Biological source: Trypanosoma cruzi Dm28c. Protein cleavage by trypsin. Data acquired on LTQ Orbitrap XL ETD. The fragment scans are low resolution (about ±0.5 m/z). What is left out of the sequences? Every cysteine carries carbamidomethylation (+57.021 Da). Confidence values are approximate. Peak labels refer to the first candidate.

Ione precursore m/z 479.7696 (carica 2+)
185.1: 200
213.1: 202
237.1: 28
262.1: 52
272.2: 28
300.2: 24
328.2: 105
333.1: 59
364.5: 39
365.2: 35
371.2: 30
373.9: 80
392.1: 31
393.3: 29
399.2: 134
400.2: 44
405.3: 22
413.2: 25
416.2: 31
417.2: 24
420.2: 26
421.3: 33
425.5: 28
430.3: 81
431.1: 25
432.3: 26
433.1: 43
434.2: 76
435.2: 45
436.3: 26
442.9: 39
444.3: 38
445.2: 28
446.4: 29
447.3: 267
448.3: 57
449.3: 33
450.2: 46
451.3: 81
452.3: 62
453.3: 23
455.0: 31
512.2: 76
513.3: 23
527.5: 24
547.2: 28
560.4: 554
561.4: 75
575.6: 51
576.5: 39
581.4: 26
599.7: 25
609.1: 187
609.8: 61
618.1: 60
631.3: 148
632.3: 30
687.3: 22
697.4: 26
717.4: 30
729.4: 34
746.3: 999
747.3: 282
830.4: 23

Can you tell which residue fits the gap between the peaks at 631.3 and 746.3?
Spacing 115.0 -> aspartate (D), residue mass 115.0.

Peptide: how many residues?
The peptide has 9 residues.

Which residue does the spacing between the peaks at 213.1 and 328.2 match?
Delta = 115.1; match: aspartate (D) (residue mass 115.0).

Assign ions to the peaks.
  262.1 y2 +SR
  333.1 y3 +A
  447.3 y4 +N
  560.4 y5 +L
  631.3 y6 +A
  746.3 y7 +D
  430.3 y8^2 +I
  213.1 b2 +VI
  328.2 b3 +D
  399.2 b4 +A
  512.2 b5 +L
  697.4 b7 +NA
  185.1 a2
  300.2 a3
  371.2 a4
  400.2 b4 13C
  448.3 y4 13C
  513.3 b5 13C
  561.4 y5 13C
  632.3 y6 13C
  747.3 y7 13C

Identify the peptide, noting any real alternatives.
VIDALNASR (99%)

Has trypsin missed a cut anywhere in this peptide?
No site was missed.

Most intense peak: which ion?
m/z 746.3, ion y7, the last 7 residues (DALNASR), charge 1+.

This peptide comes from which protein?
Chaperonin HSP60, mitochondrial (TCDM_02151, V5BX62), residues 398 to 406.